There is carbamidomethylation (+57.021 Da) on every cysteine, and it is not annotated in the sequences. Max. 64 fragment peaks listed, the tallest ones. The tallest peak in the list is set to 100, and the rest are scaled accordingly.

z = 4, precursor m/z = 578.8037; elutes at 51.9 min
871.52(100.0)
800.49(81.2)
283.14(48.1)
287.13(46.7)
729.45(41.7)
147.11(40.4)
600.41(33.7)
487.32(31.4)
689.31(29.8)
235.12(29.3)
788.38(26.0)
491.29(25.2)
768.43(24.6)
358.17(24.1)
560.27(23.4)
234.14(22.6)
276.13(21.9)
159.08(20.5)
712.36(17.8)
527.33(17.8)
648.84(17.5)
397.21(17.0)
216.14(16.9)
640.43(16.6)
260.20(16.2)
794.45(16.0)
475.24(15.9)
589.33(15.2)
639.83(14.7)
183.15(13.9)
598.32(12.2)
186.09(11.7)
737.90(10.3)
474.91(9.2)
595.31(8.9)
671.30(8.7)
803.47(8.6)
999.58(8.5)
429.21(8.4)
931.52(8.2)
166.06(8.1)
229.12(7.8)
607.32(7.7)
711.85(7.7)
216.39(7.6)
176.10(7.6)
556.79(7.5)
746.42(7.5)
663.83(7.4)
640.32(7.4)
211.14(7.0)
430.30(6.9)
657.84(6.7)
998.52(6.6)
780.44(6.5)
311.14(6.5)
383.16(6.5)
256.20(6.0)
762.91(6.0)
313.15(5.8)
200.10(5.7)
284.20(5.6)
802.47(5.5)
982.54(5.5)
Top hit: IRLEAYHTQTTPLVEYYSK
Probability: 0.99
Formula: C106H162N26O32
Calculated monoisotopic mass: 2311.1848 Da
Intensity explained: 23%
Backbone bonds with an ion: 10 of 18
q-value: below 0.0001
From protein: Adenylate kinase 2, mitochondrial (AK2, P08166)
Position in protein: 187-205
Observed mass: 2311.186 Da
Order not shown by the fragments: I1-Y6, H7-Q9, P12-L13
Identified fragments:
y1	147.11
y2-H2O	216.14
y2	234.14
y3	397.21
b9^2	556.79
y4	560.27
b10-H2O^2	598.32
b10^2	607.32
b11-H2O^2	648.84
b11^2	657.84
y5-H2O	671.30
y5	689.31
b6	746.42
b13^2	762.91
y6	788.38
y8	998.52
Probably mixed in: TGQAAELGGLLK (2+, m/z 579.33): b2 159.08, y2 260.20, b3 287.13, b4 358.17, b5 429.21, y4 430.30, y5 487.32, y6 600.41, y7 729.45, y8 800.49, y9 871.52, y10 999.58

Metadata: The material is from Bos taurus. Sample conditions: material: anterior pituitary; time: 21 weeks of age. Digestion protease: trypsin. Spectra from Q Exactive HF, fragmentation method HCD.